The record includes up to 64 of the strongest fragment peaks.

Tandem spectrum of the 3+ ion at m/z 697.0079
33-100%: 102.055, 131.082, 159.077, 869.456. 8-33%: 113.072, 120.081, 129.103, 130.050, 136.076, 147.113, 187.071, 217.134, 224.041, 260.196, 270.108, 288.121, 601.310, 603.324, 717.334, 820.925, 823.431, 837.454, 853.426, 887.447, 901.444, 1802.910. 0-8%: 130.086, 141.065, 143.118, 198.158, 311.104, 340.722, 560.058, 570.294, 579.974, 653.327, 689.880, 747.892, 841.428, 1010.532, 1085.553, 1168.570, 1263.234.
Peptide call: TGEPFDNRVSVGIM(+15.99)YM(+15.99)IK (90%)
Molecular formula: C91H145N23O29S2
Precursor mass error: -0.1 ppm
Intensity explained: 66%
Backbone bonds with an ion: 7 of 17
Observed mass: 2088.002 Da
Assigned peaks:
  147.113 y(1)
  260.196 y(2)
  570.294 y(4)
  717.334 y(5)
  887.447 y(7)
  901.444 y(15)^2
  601.310 y(15)^3
  159.077 b(2)
  288.121 b(3)
  129.103 y(1)-H2O
  130.086 y(1)-NH3
  869.456 y(15)-CH4SO^2
  141.065 b(2)-H2O
  270.108 b(3)-H2O
  131.082 a(2)
  187.071 internal GE
  311.104 internal M(+15.99)Y
  102.055 immonium E
  120.081 immonium F
  136.076 immonium Y

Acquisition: Species of origin: Bacillus subtilis subsp. subtilis str. 168. Sample conditions: strain: 168. Proteins were cut into peptides with trypsin. The instrument was Q Exactive.